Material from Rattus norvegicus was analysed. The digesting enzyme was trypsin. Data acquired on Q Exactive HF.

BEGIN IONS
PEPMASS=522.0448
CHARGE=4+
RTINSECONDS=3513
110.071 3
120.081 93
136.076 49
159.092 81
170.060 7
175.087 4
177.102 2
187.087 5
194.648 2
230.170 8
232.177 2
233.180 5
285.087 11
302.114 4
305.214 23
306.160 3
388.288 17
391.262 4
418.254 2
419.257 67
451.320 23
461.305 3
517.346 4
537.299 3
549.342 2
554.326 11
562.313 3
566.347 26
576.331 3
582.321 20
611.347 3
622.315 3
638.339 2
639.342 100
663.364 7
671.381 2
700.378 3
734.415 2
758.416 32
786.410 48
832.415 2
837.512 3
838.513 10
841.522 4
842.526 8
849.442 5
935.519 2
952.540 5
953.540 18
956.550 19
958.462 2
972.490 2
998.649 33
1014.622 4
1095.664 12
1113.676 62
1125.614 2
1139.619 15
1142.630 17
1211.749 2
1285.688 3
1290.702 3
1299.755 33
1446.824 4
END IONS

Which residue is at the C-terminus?
Lysine (K).

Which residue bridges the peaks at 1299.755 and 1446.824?
Here the gap is 147.069, a match for phenylalanine (F) with its residue mass of 147.068.

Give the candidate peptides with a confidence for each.
[TMTpro]-NYGFWDK[TMTpro]DK[TMTpro] (confidence 0.99)

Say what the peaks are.
b(3)	639.342
imm(F)	120.081
imm(W)	159.092
b(1)	419.257
y(4)	1113.676
imm(Y)	136.076
b(4)	786.410
y(3)	998.649
y(5)	1299.755
a(4)	758.416
y(2)	566.347
whole tag	305.214
y(1)	451.320
b(2)	582.321
y(4)-18	1095.664
a(2)	554.326
internal DK[TMTpro]D	663.364
internal WDK[TMTpro]D	849.442
a(1)	391.262
y(6)	1446.824
internal WD	302.114
a(3)	611.347
b(3)-17	622.315
b(5)	972.490
internal WDK[TMTpro]	734.415

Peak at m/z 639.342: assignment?
Peak at m/z 639.342, assigned b(3): the first 3 residues (NYG), charge 1+.